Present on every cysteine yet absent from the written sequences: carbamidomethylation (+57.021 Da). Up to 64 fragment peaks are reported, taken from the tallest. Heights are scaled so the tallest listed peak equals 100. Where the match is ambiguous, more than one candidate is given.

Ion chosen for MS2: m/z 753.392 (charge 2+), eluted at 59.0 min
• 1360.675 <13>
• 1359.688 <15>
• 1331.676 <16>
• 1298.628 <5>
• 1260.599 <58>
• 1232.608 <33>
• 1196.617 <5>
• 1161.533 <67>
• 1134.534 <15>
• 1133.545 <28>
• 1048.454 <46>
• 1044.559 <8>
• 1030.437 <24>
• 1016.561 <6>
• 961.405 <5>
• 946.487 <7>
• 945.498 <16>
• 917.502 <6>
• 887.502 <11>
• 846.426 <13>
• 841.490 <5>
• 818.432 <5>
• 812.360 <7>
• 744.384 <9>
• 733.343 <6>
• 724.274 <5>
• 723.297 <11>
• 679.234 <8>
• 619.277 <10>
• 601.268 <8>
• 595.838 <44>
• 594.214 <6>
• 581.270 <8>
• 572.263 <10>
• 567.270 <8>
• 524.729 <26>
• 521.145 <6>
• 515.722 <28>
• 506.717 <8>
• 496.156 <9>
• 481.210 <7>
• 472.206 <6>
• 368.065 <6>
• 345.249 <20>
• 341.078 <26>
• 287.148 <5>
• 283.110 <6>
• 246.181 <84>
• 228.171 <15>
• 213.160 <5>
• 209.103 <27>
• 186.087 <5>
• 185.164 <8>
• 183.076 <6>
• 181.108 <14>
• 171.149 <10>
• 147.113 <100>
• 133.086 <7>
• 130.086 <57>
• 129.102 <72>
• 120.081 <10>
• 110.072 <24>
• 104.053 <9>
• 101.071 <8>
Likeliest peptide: EADFRPNMSIVVK
ID confidence: 0.99
Lower-ranked matches: -
Formula: C66H108N18O20S | Share of listed intensity explained: 70% | Observed mass: 1504.769 Da | Order not shown by the fragments: E1-D3, F4-R5, P6-M8
Peak labels: 104.05 (immonium M), 120.08 (immonium F), 129.10 (y1-H2O), 130.09 (y1-NH3), 147.11 (y1), 183.08 (b2-H2O), 185.16 (internal-IV-CO), 213.16 (internal-IV), 228.17 (y2-H2O), 246.18 (y2), 345.25 (y3), 472.21 (b8-H2O++), 481.21 (b8++), 515.72 (b9-H2O++), 524.73 (b9++), 572.26 (b10-H2O++), 581.27 (b10++), 595.84 (y10++), 601.27 (b5-H2O), 619.28 (b5), 744.38 (precursor-H2O++), 812.36 (b7-H2O), 887.50 (y8), 1030.44 (b9-H2O), 1048.45 (b9), 1133.55 (a10), 1161.53 (b10), 1232.61 (a11), 1260.60 (b11)

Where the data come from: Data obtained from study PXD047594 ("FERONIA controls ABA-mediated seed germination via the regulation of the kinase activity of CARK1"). The sample is from Arabidopsis thaliana. Sample conditions: material: immunoprecipitated protein; extract: immunoprecipitation, tryptic digest. The proteins had been digested by trypsin. Spectra were acquired by HCD fragmentation; the instrument was Q Exactive HF.